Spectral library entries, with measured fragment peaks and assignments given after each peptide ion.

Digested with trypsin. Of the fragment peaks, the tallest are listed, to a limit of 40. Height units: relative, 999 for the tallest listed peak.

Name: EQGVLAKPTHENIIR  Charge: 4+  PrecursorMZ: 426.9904
102.055=108 a1
110.071=233 immonium H
116.070=45
120.081=152
129.095=999
136.074=86
143.112=45
147.107=82
159.081=52
171.107=58
173.129=85
175.119=103 y1
200.135=94
240.106=101
251.113=60
299.209=53
327.204=70 int(KPT)
351.166=125
379.161=49
387.754=47
469.322=112
515.324=128
644.374=172 y5
772.482=70
781.433=278 y6
835.490=55
848.450=45
853.456=85
882.477=69
882.481=76 y7
961.518=52 y8-H2O
979.531=291 y8
979.534=465
1079.503=56
1089.612=44 y9-H2O
1107.631=209 y9
1178.667=199 y10
1291.750=351 y11
1447.837=60 y13
1558.870=165 y14-NH3
Assignment confidence: confident, 99%